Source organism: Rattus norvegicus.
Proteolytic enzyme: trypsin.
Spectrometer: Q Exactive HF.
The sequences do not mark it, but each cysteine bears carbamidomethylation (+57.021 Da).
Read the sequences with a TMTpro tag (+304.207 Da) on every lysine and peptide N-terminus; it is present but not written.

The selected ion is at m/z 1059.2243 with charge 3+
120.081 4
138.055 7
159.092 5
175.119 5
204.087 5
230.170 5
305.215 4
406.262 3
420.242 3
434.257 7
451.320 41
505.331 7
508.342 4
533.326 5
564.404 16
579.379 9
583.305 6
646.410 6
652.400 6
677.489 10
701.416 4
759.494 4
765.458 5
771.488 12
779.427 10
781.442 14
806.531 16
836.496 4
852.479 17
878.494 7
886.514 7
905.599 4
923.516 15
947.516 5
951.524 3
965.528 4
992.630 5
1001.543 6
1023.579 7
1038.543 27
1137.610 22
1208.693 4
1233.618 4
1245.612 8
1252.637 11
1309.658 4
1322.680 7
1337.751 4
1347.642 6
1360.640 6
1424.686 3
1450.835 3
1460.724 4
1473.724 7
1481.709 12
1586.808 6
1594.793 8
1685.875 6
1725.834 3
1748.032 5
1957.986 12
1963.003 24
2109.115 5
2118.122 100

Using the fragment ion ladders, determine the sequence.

At charge 3+, a precursor m/z of 1059.2243 gives a neutral mass of 3174.651 Da.

Stepping through the y ions from the C-terminus, beginning from water plus a proton (19.018):
y1 451.320: +432.302 = K(+304.21)
y2 564.404: +113.084 = L/I
y3 677.489: +113.085 = L/I
y4 806.531: +129.042 = E
y5 905.599: +99.068 = V
y6 992.630: +87.031 = S
y 1337.751: +345.121 = an unassigned stretch
y 1450.835: +113.084 = L/I
Delta mass, final y ion to intact peptide (MH+): 1724.82 = an unassigned stretch

From a start of one proton (1.007), the b ions read from the N-terminal end:
b1 406.262: +405.255 = T with the terminal +304.21
b2 505.331: +99.069 = V
b3 652.400: +147.069 = F
b4 781.442: +129.042 = E
b5 852.479: +71.037 = A
b6 923.516: +71.037 = A
b7 1038.543: +115.027 = D
b8 1137.610: +99.067 = V
b9 1252.637: +115.027 = D
b10 1309.658: +57.021 = G
b11 1424.686: +115.028 = tentatively D
b12 1481.709: +57.023 = G
b13 1594.793: +113.084 = L/I
b14 1725.834: +131.041 = M

So far the sequence reads TVFEAADVDG[115.028 Da]GLML[345.121 Da]SVELLK, with masses in place of the unread parts. I and L are not distinguished.

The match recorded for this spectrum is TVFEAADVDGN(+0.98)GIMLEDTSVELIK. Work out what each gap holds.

- N(+0.98): calculated 115.027, observed 115.028
- EDT: calculated 345.117, observed 345.121
Whole peptide: calculated 3174.650 Da, measured 3174.651.

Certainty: 99%
Assignments: 120.081: immonium F; 305.215: whole tag; 406.262: b1; 451.320: y1; 505.331: b2; 564.404: y2; 652.400: b3; 677.489: y3; 781.442: b4; 806.531: y4; 852.479: b5; 905.599: y5; 923.516: b6; 992.630: y6; 1038.543: b7; 1137.610: b8; 1252.637: b9; 1309.658: b10; 1337.751: y9; 1424.686: b11; 1450.835: y10; 1481.709: b12; 1594.793: b13; 1725.834: b14